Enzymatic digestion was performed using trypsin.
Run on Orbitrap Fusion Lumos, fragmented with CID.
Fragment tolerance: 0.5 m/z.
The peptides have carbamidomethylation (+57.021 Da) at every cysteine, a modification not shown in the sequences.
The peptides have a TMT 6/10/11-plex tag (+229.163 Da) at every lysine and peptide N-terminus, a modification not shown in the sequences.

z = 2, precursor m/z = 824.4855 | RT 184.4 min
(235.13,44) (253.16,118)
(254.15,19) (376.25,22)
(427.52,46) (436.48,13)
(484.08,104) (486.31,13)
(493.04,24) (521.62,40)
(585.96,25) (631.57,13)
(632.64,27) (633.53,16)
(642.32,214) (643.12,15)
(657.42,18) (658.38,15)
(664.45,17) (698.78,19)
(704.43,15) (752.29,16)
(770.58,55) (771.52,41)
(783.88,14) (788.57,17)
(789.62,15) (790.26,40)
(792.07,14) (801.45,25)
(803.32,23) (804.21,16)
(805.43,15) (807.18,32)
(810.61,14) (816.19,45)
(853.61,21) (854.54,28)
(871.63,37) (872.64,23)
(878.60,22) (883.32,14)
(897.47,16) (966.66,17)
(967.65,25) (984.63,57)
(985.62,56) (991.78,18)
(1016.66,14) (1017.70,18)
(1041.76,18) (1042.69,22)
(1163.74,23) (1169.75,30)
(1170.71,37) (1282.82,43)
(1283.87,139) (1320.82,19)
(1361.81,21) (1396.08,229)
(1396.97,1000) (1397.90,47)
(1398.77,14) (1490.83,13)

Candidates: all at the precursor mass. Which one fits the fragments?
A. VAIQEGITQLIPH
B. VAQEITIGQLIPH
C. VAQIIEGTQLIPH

The answer is B. For the b and y ions, the match counts are 7 for A, 12 for B and 6 for C.

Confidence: confident
Ions assigned: {"b11": 1396.08, "y2": 253.16, "b7": 984.63, "b5": 770.58, "y2-18": 235.13, "b10": 1282.82, "b6": 871.63, "b9": 1169.75, "b6-17": 854.54, "b7-17": 967.65, "b6 13C": 872.64, "y8": 878.60, "b6-18": 853.61, "b7-18": 966.66}